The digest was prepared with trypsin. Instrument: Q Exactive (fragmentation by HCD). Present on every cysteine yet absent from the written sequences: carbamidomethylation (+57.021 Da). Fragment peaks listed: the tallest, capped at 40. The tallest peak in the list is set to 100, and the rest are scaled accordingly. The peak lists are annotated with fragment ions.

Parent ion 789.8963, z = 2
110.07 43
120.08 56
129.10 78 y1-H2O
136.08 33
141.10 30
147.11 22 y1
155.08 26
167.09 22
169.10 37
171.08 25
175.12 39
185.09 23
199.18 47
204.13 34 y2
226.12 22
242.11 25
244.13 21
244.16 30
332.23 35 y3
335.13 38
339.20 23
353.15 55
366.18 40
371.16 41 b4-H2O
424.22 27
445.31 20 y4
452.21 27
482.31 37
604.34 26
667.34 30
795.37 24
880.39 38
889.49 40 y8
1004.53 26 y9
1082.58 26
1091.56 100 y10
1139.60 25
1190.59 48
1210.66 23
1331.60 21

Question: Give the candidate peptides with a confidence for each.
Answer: EGTTVSDSLDELKGK
Probability: 99%